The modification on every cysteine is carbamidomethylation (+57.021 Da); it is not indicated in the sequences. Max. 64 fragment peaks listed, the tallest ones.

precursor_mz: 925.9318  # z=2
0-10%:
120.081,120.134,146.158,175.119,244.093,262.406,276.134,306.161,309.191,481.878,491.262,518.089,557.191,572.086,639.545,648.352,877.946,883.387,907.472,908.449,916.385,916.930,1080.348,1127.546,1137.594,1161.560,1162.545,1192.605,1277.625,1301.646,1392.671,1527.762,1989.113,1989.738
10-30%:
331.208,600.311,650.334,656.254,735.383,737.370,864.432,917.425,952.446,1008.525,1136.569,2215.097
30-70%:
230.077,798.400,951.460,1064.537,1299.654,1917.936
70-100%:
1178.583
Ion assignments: 175.119 y1, 244.093 b2, 306.161 y2, 557.191 b5-NH3, 648.352 y6, 656.254 b6-NH3, 735.383 y7, 864.432 y8, 883.387 b8-NH3, 916.930 precursor-H2O++, 917.425 precursor-NH3++, 951.460 y9, 1064.537 y10, 1161.560 y11-NH3, 1178.583 y11
Proposed peptide: QDTDNVNLSESATAVMR
Probability correct: 99%
Lower-ranked matches: nothing close
Calculated monoisotopic mass: 1849.8476 Da
Explained intensity: 39%
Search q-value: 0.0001
Source protein: HEAT repeat-containing protein 3 (LOC113497036, A0A7E5VVC6)
Protein positions: 458-474
Order not shown by the fragments: Q1-D2, T3-V6, A12-V15

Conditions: Species in the dataset: Spodoptera frugiperda and Trichoplusia ni. Experimental condition: strain: High Five; material: cells; extract: tryptic peptides, high pH reversed-phase prefractionated; method: MaxQuant Andromeda peak list, HCD FTMS. The sample was digested using trypsin. Multiply charged fragments may be listed at their singly charged m/z, since the data were charge-deconvoluted.